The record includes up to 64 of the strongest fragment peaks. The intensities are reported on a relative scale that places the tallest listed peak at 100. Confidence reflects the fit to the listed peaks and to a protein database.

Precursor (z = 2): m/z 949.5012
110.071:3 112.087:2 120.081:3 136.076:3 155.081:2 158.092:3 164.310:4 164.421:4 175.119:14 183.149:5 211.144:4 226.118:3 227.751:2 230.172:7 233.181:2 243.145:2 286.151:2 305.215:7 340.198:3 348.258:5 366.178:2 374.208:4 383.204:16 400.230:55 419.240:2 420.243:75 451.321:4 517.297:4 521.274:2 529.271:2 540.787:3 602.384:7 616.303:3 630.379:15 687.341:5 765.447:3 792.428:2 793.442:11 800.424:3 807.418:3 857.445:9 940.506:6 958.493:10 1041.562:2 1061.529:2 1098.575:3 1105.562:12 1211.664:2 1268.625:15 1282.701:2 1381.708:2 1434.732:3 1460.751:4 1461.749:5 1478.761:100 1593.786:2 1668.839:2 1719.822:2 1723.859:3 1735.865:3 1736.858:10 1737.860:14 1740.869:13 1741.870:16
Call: [TMTpro]-DPIYFTGLASEPGAR (99%)
Mass error: -1.5 ppm | Intensity explained: 79% | Backbone bonds with an ion: 12 of 14
Matched peaks: 112.087 -> imm(R-NH3) | 120.081 -> imm(F) | 136.076 -> imm(Y) | 155.081 -> PG internal | 158.092 -> y1-NH3 | 175.119 -> y1 | 183.149 -> PI-CO internal | 211.144 -> PI internal | 226.118 -> PGA internal | 286.151 -> y3-NH3 | 305.215 -> cleaved tag | 374.208 -> PIY internal | 383.204 -> y4-NH3 | 400.230 -> y4 | 420.243 -> b1 | 517.297 -> b2 | 521.274 -> PIYF internal | 529.271 -> y5 | 602.384 -> a3 | 616.303 -> y6 | 630.379 -> b3 | 687.341 -> y7 | 765.447 -> a4 | 793.442 -> b4 | 800.424 -> y8 | 857.445 -> y9 | 940.506 -> b5 | 958.493 -> y10 | 1041.562 -> b6 | 1098.575 -> b7 | 1105.562 -> y11 | 1211.664 -> b8 | 1268.625 -> y12 | 1282.701 -> b9 | 1381.708 -> y13 | 1460.751 -> y14-H2O | 1461.749 -> y14-NH3 | 1478.761 -> y14

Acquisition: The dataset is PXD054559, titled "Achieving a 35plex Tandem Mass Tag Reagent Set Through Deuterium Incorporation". Sampled organism(s): Homo sapiens. Sample details: material: cells. The digest was prepared with trypsin. These are HCD spectra.